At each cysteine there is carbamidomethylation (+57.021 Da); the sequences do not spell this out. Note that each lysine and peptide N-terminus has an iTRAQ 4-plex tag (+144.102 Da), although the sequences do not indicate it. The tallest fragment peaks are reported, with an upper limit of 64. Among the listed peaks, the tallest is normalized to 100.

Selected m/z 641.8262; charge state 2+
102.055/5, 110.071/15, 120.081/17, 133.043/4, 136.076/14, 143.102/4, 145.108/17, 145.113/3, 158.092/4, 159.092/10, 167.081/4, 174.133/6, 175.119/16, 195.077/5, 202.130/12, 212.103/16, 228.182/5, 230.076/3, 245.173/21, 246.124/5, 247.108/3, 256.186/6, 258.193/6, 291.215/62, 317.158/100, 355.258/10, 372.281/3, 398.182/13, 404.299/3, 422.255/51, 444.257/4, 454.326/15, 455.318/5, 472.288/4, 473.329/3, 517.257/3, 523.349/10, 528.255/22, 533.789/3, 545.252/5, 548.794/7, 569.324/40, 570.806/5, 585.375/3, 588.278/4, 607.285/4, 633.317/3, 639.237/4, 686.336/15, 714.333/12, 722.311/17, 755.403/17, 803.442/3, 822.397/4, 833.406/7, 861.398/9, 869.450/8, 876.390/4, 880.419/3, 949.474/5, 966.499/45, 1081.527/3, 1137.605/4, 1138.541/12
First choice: GDPNWFMK - 0.99
Bond coverage: 7 of 7
Source protein: Transgelin (Tagln, P37804)
Position in protein: 147-154
Residues the ladder does not order: none
What each peak is:
- 120.081: F immonium
- 145.108: cleaved tag
- 159.092: W immonium
- 202.130: b1
- 212.103: internal PN
- 291.215: y1
- 317.158: b2
- 398.182: internal PNW
- 422.255: y2
- 528.255: b4
- 545.252: internal PNWF
- 569.324: y3
- 633.317: p-17^2
- 686.336: a5
- 714.333: b5
- 755.403: y4
- 833.406: a6
- 861.398: b6
- 869.450: y5
- 949.474: y6-17
- 966.499: y6
- 1081.527: y7

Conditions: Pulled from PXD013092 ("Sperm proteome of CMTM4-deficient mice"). The sample is from Mus musculus. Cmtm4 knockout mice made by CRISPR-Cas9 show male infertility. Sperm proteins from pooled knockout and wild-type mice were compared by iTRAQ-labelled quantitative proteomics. Sample conditions: material: sperm; itraq mix: Cmtm4 knockout and wild type. Digestion: trypsin. Measurements were performed with Q Exactive as the instrument.